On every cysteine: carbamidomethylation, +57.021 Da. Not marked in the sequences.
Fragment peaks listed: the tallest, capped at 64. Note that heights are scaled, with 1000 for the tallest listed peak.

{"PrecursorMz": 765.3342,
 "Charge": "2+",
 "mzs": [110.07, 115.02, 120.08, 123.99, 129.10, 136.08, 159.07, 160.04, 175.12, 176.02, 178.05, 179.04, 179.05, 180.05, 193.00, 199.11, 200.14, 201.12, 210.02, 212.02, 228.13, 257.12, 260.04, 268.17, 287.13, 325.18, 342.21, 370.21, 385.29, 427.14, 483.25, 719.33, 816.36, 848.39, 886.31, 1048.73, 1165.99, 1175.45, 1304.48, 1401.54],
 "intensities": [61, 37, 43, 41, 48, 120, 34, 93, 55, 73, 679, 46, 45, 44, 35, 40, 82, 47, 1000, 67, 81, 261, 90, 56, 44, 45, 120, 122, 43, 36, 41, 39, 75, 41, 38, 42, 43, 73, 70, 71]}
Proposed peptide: KPEEDDMAYFER [fairly confident, 90%]
Mods: none
Formula: C66H96N16O24S
Precursor error: +2.2 ppm
Share of listed intensity explained: 12%
Cleavages seen: 4 of 11
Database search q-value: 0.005
Protein's organism: Mus musculus
Observed mass: 1528.654 Da
Matched peaks:
175.12  y1
816.36  y6
1175.45  y9
1401.54  y11
287.13  y2-NH3
120.08  Imm-F
136.08  Imm-Y

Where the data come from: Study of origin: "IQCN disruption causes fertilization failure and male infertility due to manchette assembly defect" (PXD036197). Source species: Mus musculus. Digestion: trypsin. Acquired on Q Exactive HF. These are deconvoluted peaks, so an ion of higher charge, the precursor included, can appear at its 1+ m/z.